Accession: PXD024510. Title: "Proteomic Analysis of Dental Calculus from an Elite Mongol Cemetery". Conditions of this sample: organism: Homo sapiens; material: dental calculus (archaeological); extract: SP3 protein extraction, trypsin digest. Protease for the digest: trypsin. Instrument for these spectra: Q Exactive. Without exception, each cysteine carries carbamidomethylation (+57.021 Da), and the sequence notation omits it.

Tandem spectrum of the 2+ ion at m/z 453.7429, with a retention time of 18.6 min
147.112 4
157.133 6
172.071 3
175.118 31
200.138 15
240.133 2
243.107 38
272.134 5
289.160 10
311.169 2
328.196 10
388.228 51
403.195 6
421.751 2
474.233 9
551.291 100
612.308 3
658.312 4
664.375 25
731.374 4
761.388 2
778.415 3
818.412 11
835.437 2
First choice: AGNLYVNR
Confidence: leaning
Alternatives: AGNIYVNR (doubtful)
The I/L forms fit the peaks equally well.
Neutral mass: 905.471 Da
Peak annotations (best match):
147.112 4 none
157.133 6 none
172.071 3 GN internal
175.118 31 y_1
200.138 15 none
240.133 2 none
243.107 38 b_3
272.134 5 y_2-NH3
289.160 10 y_2
311.169 2 none
328.196 10 none
388.228 51 y_3
403.195 6 none
421.751 2 none
474.233 9 none
551.291 100 y_4
612.308 3 none
658.312 4 none
664.375 25 y_5
731.374 4 none
761.388 2 y_6-NH3
778.415 3 y_6
818.412 11 y_7-NH3
835.437 2 y_7